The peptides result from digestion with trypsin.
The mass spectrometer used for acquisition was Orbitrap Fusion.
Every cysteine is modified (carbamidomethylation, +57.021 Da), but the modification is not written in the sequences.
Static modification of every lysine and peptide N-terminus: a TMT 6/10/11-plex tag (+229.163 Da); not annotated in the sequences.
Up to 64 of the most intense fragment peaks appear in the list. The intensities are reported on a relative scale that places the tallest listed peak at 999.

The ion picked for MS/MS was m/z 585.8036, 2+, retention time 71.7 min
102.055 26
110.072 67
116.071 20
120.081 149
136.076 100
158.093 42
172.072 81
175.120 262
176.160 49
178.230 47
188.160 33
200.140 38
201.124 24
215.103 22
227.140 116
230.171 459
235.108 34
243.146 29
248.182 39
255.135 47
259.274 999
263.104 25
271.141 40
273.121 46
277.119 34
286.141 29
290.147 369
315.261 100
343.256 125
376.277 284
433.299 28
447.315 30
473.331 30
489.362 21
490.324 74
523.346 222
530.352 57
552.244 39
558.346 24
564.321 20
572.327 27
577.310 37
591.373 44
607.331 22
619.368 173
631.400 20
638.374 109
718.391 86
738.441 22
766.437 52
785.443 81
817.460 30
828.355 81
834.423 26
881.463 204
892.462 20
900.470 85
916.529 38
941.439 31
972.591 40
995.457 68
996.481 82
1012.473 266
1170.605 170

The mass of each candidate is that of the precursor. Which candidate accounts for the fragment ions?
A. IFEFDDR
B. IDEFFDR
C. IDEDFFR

The answer is A.

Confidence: 0.99
Annotation: 175.120 y1+, 290.147 y2+, 552.244 y4+, 828.355 y6+, 343.256 b1+, 490.324 b2+, 619.368 b3+, 766.437 b4+, 881.463 b5+, 158.093 y1-NH3+, 273.121 y2-NH3+, 315.261 a1+, 591.373 a3+, 738.441 a4+, 1170.605 parent+, 102.055 imm E, 120.081 imm F, 230.171 cleaved tag